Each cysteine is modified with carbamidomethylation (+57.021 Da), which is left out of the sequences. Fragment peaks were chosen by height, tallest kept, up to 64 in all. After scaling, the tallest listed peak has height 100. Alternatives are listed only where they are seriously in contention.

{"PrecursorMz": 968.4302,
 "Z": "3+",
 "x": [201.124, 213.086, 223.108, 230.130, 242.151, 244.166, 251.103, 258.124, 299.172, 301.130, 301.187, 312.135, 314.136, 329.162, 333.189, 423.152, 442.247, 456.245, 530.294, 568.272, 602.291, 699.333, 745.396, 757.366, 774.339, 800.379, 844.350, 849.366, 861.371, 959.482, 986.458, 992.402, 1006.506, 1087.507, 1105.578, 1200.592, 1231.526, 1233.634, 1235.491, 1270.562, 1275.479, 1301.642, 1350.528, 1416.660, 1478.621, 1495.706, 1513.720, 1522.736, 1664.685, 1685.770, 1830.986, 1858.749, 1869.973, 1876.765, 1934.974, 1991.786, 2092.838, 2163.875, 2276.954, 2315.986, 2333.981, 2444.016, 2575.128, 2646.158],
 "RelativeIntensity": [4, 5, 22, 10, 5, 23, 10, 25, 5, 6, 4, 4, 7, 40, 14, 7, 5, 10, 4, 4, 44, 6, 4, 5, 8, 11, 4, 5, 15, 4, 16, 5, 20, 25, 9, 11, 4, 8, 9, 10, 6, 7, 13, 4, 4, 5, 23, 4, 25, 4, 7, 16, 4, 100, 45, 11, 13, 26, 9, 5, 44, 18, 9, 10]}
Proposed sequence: WAALQGLATDPDGEKDENMSGDGPDSAR
ID confidence: secure
Modifications: none
Chemical formula: C119H183N35O48S
Precursor mass error: +0.4 ppm
Protein: DUF177 domain-containing protein (SRIMR7_11270, A0ABY3YZK4)
Organism: Streptomyces rimosus
Order not shown by the fragments: W1-A2, P11-D12, G13-E14, E17-M19, G21-D22, G23-D25, S26-R28
Peak labels: y18 1876.765, y6 602.291, y23 2333.981, b3 329.162, y21 2163.875, y16 1664.685, b2 258.124, y24-18 2444.016, y18-18 1858.749, y9 861.371, y3 333.189, y13 1350.528, y20 2092.838, y19 1991.786, y26 2646.158, a2 230.130, y25 2575.128, y22 2276.954, y12 1235.491, y8 774.339, int. TDP 314.136, int. DP 213.086, int. LQ 242.151, b4 442.247, int. LQG 299.172, y23-18 2315.986, y14 1478.621, y24^2 1231.526, y9-17 844.350

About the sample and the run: Sample from Streptomyces rimosus subsp. rimosus. The sample: material: cells. The protease used was trypsin. Data were collected on Q Exactive HF. Fragment m/z values are singly charged equivalents where a charge could be assigned, and as recorded otherwise.